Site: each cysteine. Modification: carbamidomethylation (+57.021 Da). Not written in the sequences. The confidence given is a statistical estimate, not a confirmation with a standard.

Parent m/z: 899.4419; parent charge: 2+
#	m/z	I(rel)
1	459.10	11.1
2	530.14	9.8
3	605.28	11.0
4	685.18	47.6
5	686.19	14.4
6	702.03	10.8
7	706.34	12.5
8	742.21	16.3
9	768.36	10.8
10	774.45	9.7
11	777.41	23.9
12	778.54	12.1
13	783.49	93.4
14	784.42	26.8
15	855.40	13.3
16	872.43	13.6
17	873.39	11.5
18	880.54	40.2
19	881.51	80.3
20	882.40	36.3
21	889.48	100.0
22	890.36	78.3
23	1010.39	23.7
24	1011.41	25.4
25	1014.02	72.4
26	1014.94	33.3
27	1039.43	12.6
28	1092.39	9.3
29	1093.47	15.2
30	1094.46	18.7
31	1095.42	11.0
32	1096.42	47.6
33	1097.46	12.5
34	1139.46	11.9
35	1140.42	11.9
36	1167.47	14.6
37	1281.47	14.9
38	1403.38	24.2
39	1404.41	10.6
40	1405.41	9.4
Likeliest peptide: QLCDNAGFDATNILNK[Label:2H(4)] 0.99
Precursor error: +1.5 ppm; Explained intensity: 28%; From protein: T-complex protein 1 subunit eta (CCT7, Q99832); Residues: 448-463; Protein's organism: Homo sapiens
Annotated peaks: y5 at 605.28, y6 at 706.34, y7 at 777.41, y9 at 1039.43, y10 at 1096.42, y11 at 1167.47, y12 at 1281.47, b6 at 702.03, b10 at 1092.39, b6-NH3 at 685.18, b7-NH3 at 742.21, b13-NH3 at 1403.38, b6-NH3 isotope at 686.19, y7 isotope at 778.54, y10 isotope at 1097.46, b13-NH3 isotope at 1404.41

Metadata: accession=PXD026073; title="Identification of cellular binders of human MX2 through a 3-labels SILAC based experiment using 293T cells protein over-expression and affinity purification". Derived from Homo sapiens. Conditions of this sample: strain: 293T; material: cell lysate; extract: streptavidin affinity purification. enzyme=trypsin. Acquisition instrument: LTQ Orbitrap Velos. The fragment scans are low resolution (about ±0.5 m/z).